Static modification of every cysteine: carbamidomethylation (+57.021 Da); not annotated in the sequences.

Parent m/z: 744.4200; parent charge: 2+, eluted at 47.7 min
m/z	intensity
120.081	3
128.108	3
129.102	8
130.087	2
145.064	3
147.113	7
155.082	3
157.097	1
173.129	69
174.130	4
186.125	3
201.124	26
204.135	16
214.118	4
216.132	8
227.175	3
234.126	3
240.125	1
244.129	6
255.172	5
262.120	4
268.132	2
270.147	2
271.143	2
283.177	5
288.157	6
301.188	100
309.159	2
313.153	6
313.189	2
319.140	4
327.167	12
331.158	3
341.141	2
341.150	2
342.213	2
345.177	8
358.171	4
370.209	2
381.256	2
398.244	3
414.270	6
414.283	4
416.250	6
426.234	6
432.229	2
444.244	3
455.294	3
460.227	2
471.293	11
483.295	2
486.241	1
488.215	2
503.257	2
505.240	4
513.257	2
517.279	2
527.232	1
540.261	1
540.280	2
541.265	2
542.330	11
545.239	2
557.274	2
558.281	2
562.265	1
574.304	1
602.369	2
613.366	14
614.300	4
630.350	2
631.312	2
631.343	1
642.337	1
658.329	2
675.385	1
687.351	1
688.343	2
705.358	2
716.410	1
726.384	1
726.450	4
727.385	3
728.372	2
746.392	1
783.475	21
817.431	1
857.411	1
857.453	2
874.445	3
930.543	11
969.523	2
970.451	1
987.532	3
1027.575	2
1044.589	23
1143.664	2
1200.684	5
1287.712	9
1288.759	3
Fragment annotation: y1 = 147.113, y2 = 204.135, y3 = 301.188, y4 = 414.270, y5 = 471.293, y6 = 542.330, y7 = 613.366, y8 = 726.450, y9 = 783.475, y10 = 930.543, y11 = 1044.589, y12 = 1143.664, y13 = 1200.684, y14 = 1287.712, b2 = 201.124, b3 = 288.157, b4 = 345.177, b5 = 444.244, b6 = 558.281, b7 = 705.358, y1-H2O = 129.102, y1-NH3 = 130.087, y2-H2O = 186.125, y3-H2O = 283.177, y11-NH3 = 1027.575, b3-H2O = 270.147, b4-H2O = 327.167, b5-H2O = 426.234, b6-H2O = 540.280, b6-NH3 = 541.265, b7-H2O = 687.351, b7-NH3 = 688.343, b9-H2O = 857.453, a2 = 173.129, a5 = 416.250, internal SG = 145.064, internal PG = 155.082, internal GV = 157.097, internal VN = 214.118, internal NF-CO = 234.126, internal SGV = 244.129, internal NF = 262.120, internal GVN = 271.143, internal GLAA = 313.189, internal NFG = 319.140, internal SGVN = 358.171, internal NFGL = 432.229, imm. F = 120.081, a2 13C = 174.130
Sequence: SISGVNFGLAAGLPGK (very high)
Mods: none; Molecular formula: C67H110N18O20; Mass error: +7.4 ppm; Explained intensity: 79%; Bonds covered: 14 of 15; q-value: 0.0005; Measured neutral mass: 1486.825 Da

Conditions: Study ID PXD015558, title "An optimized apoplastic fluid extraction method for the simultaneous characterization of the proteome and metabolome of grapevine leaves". The sample comes from Vitis vinifera. Experimental condition: material: leaf apoplastic fluid; extract: apoplastic proteins, methanol/ammonium acetate precipitated, in-gel trypsin digest. Protein digestion was performed with trypsin. The instrument used was TripleTOF 6600.